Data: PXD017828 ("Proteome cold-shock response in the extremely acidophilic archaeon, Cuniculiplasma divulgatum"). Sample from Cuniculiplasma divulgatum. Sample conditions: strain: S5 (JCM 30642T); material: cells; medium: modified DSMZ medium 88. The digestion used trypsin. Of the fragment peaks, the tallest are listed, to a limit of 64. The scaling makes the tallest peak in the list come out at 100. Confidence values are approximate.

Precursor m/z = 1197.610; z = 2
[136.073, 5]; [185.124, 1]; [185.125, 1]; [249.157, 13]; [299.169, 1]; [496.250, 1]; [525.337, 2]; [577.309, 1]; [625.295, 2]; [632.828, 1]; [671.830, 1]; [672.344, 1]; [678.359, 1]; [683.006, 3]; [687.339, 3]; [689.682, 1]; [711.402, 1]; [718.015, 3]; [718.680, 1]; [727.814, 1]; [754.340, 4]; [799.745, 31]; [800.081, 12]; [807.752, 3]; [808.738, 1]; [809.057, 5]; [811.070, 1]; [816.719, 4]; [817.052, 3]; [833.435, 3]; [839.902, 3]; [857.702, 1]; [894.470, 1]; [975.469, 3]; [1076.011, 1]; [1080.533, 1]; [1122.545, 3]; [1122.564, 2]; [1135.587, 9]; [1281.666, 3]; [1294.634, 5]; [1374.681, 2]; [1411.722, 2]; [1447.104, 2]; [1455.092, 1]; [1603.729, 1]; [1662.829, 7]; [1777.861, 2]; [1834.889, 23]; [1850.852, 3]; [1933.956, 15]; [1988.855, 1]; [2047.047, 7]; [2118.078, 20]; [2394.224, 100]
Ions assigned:
y7: 833.44
b12: 1294.63
b16: 1662.83
y16: 1777.86
y17: 1834.89
y18: 1933.96
y19: 2047.05
y20: 2118.08
parent: 2394.22
Peptide candidates:
* YLALVGDPVTNEPIGTTEQNLK + a sodium ion in place of a proton (+21.982 Da) (site open) (40%)
* something else (60%)